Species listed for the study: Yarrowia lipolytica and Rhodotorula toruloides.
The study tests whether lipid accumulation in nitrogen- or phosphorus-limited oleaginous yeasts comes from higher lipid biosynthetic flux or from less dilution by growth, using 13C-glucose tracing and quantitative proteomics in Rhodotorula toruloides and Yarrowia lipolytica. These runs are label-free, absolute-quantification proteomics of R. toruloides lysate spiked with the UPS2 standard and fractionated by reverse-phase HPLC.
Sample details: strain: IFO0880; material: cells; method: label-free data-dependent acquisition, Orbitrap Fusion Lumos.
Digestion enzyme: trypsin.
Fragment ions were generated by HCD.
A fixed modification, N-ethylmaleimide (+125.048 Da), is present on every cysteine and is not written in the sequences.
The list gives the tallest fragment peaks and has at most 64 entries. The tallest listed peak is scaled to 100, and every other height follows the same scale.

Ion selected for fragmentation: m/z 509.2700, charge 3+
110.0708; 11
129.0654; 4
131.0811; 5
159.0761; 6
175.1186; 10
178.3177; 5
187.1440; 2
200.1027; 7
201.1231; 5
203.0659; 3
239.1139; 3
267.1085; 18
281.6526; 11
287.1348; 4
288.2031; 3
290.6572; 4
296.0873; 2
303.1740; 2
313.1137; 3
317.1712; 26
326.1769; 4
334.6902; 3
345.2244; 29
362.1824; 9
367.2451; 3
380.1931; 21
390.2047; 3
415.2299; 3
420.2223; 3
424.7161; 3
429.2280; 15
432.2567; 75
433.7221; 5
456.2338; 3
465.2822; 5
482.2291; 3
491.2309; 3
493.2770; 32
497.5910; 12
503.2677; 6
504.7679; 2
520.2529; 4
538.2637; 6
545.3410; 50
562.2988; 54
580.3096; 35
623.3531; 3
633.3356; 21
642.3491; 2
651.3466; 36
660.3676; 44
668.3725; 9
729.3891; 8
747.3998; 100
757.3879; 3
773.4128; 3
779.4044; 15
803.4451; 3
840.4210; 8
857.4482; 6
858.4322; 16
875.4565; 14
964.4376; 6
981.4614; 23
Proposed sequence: HELISAQSDLSGLR
ID confidence: 0.99
PTMs: none
Error: -0.9 ppm
Explained intensity: 90%
Backbone bonds with an ion: 12 of 13
Order not fixed by the main ion series: H1-E2
Assignments: 175.1186 y1, 288.2031 y2, 345.2244 y3, 432.2567 y4, 545.3410 y5, 660.3676 y6, 747.3998 y7, 875.4565 y8, 267.1085 b2, 380.1931 b3, 493.2770 b4, 580.3096 b5, 290.6572 b5²⁺, 651.3466 b6, 326.1769 b6²⁺, 779.4044 b7, 390.2047 b7²⁺, 433.7221 b8²⁺, 981.4614 b9, 491.2309 b9²⁺, 415.2299 y4-NH3, 729.3891 y7-H2O, 857.4482 y8-H2O, 858.4322 y8-NH3, 429.2280 y8-H2O²⁺, 362.1824 b3-H2O, 562.2988 b5-H2O, 281.6526 b5-H2O²⁺, 633.3356 b6-H2O, 317.1712 b6-H2O²⁺, 424.7161 b8-H2O²⁺, 964.4376 b9-NH3, 482.2291 b9-H2O²⁺, 239.1139 a2, 465.2822 a4, 623.3531 a6, 503.2677 precursor-H2O³⁺, 131.0811 internal-SA-CO, 159.0761 internal-SA, 200.1027 internal-AQ, 201.1231 internal-IS, 203.0659 internal-SD, 287.1348 internal-SAQ, 110.0708 Imm-H